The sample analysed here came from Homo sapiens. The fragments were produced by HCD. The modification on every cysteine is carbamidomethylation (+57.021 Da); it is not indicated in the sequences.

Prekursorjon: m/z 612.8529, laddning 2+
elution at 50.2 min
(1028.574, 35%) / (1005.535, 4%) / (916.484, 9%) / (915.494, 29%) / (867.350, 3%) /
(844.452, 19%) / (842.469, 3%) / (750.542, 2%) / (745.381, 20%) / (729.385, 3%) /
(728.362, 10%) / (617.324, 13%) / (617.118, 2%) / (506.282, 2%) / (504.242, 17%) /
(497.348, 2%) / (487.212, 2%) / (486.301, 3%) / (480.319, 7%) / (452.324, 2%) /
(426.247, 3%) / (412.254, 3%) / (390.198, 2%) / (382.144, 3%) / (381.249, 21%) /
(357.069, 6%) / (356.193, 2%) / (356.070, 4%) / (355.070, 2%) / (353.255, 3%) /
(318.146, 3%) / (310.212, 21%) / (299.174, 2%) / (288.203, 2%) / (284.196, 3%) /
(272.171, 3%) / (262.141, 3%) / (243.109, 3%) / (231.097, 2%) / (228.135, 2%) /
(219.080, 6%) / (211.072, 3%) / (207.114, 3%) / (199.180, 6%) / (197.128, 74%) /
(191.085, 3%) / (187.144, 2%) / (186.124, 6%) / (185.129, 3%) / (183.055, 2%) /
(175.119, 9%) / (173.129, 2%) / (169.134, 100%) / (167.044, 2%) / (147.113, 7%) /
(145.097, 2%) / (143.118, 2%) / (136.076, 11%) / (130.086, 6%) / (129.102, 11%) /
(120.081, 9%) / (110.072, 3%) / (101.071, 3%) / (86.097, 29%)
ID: PVLAVQINQDK 99%
Modified residues: none
Chemical formula: C54H93N15O17
Precursor mass error: +3.1 ppm
Explained intensity: 78%
Taxon: Homo sapiens
Precursor neutral mass: 1223.691 Da
Stretches of unproven order: P1-V2
Fragment ions:
86.097 → Imm-L/I
101.071 → Imm-Q
129.102 → y1-18
130.086 → y1-17
147.113 → y1
169.134 → a2
185.129 → int(LA)
197.128 → b2
228.135 → int(VQ)
243.109 → int(NQ)
262.141 → y2
284.196 → int(VLA)
299.174 → int(AVQ)
310.212 → b3
353.255 → a4
356.193 → int(QIN)
381.249 → b4
390.198 → y3
412.254 → int(LAVQ)
452.324 → a5
480.319 → b5
487.212 → y4-17
504.242 → y4
506.282 → y9-17^2
617.324 → y5
728.362 → y6-17
745.381 → y6
844.452 → y7
915.494 → y8
1028.574 → y9